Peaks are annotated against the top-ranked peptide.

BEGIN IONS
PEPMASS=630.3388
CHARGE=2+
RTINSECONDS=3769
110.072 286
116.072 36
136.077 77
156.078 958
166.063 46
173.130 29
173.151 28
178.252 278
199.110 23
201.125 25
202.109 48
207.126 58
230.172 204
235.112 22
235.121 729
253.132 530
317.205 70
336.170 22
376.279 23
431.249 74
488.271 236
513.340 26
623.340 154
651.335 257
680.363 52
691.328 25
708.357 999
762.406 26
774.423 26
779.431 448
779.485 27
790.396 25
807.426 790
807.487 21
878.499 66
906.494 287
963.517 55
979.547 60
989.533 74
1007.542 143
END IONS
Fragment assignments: y1 +H = 156.078 | y2 +P = 253.132 | b1 +[+229.1629]-S = 317.205 | b2 +N = 431.249 | b3 +G = 488.271 | b4 +Y = 651.335 | b5 +G = 708.357 | b6 +V = 807.426 | b7 +V = 906.494 | b8 +T = 1007.542 | y2-18 = 235.121 | y3-18 = 336.170 | b5-17 = 691.328 | b6-17 = 790.396 | b8-18 = 989.533 | a4 = 623.340 | a5 = 680.363 | a6 = 779.431 | a7 = 878.499 | a8 = 979.547 | VT-28 internal = 173.130 | TP internal = 199.110 | VT internal = 201.125 | Imm-H = 110.072 | Imm-Y = 136.077 | intact tag = 230.172
Candidates:
- [+229.1629]-SNGYGVVTPH 0.99
Theoretical neutral mass: 1258.6509 Da
Cleavages seen: 9 of 9
Neutral mass: 1258.663 Da

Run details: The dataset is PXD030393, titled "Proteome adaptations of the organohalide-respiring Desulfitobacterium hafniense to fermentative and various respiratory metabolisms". Sample species: Desulfitobacterium hafniense DCB-2. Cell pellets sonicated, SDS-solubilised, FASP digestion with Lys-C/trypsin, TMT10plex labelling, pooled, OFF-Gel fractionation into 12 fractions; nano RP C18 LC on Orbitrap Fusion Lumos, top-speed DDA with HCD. Sample details: strain: DCB-2; material: cells; extract: OFF-Gel peptide fraction; fraction: 10. Peptides were generated by digestion with trypsin. The spectra come from Orbitrap Fusion Lumos, and fragmentation was by HCD.